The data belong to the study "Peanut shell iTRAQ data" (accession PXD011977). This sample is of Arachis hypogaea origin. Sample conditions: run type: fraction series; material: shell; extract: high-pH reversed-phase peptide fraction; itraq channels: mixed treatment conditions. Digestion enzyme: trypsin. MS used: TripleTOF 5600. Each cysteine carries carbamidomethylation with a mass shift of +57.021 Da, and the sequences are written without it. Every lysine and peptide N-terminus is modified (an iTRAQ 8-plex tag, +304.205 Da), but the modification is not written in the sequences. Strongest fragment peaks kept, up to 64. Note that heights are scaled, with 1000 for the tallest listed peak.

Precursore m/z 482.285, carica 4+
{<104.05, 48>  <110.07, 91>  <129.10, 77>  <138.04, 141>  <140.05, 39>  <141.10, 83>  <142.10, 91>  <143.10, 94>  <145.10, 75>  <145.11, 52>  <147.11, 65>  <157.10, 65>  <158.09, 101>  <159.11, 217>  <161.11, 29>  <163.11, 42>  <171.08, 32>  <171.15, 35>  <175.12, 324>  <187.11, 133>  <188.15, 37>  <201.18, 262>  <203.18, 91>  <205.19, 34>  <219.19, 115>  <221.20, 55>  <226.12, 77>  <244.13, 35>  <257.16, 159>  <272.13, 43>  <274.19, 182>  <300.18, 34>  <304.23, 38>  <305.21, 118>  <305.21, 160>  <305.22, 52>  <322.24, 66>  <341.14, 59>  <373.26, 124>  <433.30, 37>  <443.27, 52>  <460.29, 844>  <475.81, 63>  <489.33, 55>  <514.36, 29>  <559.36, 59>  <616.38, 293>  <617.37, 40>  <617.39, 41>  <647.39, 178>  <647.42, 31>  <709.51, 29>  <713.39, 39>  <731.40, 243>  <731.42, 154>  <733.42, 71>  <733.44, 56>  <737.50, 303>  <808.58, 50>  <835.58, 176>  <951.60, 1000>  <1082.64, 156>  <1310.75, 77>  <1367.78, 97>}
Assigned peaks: {"175.12": "y1 +R", "274.19": "y2 +V", "373.26": "y3 +V", "460.29": "y4 +S", "559.36": "y5 +V", "616.38": "y6 +G", "731.40": "y7 +D", "737.50": "b1 +K", "951.60": "b3 +VD", "1082.64": "b4 +M", "1310.75": "b6 +LD", "1367.78": "b7 +G", "158.09": "y1-NH3", "257.16": "y2-NH3", "443.27": "y4-NH3", "300.18": "y6-NH3^2+", "713.39": "y7-H2O", "709.51": "a1", "808.58": "a2", "129.10": "internal-GV-CO", "157.10": "internal-GV", "159.11": "internal-VS-CO", "187.11": "internal-VS", "244.13": "internal-GVS", "104.05": "immonium M", "305.21": "whole tag"}
Best hit: KVDMLDGVSVVR
Estimated probability: 99%
Mods: only the fixed ones
Elemental formula: C70[13C]14H148N22[15N]2O24S
Bond coverage: 10 of 11
Protein match: Large ribosomal subunit protein uL6 alpha-beta domain-containing protein (Ahy_B04g069768, A0A444ZDI4)
Position in protein: 127-138
Taxon: Arachis hypogaea
Observed mass: 1925.111 Da